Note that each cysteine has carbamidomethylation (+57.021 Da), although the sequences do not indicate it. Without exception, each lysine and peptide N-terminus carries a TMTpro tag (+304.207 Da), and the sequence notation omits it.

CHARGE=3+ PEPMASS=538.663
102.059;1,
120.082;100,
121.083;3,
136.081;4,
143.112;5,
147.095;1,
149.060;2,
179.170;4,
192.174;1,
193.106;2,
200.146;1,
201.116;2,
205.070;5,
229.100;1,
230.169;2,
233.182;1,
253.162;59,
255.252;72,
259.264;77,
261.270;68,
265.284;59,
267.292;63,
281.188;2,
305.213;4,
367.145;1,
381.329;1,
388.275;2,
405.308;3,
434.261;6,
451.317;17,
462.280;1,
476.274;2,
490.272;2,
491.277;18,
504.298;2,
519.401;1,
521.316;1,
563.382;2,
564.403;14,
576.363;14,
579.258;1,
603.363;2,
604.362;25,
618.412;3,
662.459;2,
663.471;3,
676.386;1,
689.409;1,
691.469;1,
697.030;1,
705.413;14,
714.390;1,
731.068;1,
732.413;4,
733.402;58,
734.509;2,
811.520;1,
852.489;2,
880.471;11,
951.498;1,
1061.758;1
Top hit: EGLEFAVIK
Estimated probability: 99%
Other candidates: none found
Elemental formula: C63[13C]14H126N12[15N]4O20
Share of listed intensity explained: 38%
Measured neutral mass: 1612.967 Da
Stretches of unproven order: none
Fragment annotation: y1 at 451.32; y2 at 564.40; y3 at 663.47; y4 at 734.51; b1 at 434.26; b2 at 491.28; b3 at 604.36; b4 at 733.40; b5 at 880.47; b6 at 951.50; a3 at 576.36; a4 at 705.41; Imm-F at 120.08; tag ion at 305.21

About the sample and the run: organism=Cricetulus griseus. Recorded for this sample: run type: fraction series; strain: CHO-K1 GS; material: cells; extract: tryptic peptides, high pH reversed-phase fraction; fraction: fraction 3. Protein digestion was performed with trypsin. Spectrometer: timsTOF Pro.